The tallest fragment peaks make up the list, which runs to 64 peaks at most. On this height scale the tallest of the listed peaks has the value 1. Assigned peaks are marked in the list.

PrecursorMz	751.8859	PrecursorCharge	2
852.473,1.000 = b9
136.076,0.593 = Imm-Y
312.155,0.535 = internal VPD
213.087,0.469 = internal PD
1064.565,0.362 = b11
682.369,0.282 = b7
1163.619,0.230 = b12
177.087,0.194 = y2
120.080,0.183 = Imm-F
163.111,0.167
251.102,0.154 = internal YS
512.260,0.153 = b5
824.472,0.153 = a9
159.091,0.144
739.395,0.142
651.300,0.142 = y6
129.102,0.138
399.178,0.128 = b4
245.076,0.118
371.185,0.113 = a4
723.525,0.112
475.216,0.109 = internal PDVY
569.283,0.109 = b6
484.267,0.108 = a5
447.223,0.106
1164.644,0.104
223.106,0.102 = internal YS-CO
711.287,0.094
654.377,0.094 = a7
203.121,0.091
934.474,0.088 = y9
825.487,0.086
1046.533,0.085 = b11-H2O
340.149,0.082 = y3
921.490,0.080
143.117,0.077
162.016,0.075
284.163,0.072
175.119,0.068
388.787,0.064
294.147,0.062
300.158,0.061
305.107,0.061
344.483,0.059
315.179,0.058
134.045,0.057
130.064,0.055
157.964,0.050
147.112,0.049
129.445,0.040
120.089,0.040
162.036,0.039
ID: GFGHIGIAVPDVYSA - 99%
Elemental formula: C70H103N17O20; Calculated monoisotopic mass: 1501.7565 Da; Bond coverage: 8 of 14; From protein: Lactoylglutathione lyase (GLO1, Q04760); Position in protein: 124-138; Organism: Homo sapiens; Specificity: one end was not made by the enzyme; Order not fixed by the main ion series: G1-H4, A8-V9, P10-D11, S14-A15

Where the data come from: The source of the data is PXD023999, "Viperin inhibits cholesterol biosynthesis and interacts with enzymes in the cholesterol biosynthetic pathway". The sample material stems from Homo sapiens. The sample: strain: HEK293T; material: cells; genotype: 3x-FLAG-viperin overexpression; treatment: anti-FLAG pull-down; extract: anti-FLAG immunoprecipitation. The peptides result from digestion with trypsin. The instrument in this experiment was Orbitrap Fusion; ions were fragmented by HCD.